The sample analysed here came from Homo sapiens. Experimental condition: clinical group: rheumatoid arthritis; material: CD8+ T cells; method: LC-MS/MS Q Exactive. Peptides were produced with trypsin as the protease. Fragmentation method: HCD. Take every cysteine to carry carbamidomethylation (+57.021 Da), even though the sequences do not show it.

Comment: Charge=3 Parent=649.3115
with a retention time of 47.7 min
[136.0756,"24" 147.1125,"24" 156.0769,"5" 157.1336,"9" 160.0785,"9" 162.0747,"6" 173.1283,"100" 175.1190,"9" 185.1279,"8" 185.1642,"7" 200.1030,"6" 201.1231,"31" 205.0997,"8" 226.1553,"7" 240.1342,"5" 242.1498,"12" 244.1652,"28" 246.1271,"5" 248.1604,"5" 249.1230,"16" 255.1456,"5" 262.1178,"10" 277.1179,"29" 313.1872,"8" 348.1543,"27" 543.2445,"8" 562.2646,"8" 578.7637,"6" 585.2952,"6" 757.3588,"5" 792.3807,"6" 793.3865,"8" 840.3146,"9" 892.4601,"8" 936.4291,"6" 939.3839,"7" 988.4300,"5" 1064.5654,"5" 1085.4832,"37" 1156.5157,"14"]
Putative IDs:
  TVFEALQAPACHENMVK selected as M+1 (prob. 0.80)
  TVFEALQ(+0.98)APACHENMVK (prob. 0.10)
Organism: Homo sapiens
Measured neutral mass: 1944.913 Da (M+1 peak)
Annotation, taking the likeliest candidate: y1 = 147.1125, internal AL-CO = 157.1336, a2 = 173.1283, internal AL = 185.1279, internal QA = 200.1030, b2 = 201.1231, internal APA = 240.1342, internal LQ = 242.1498, internal FE-CO = 249.1230, internal FE = 277.1179, internal ALQ = 313.1872, internal FEA = 348.1543, y9++ = 543.2445, y10++ = 578.7637, y6 = 757.3588, y8 = 988.4300, y9 = 1085.4832, y10 = 1156.5157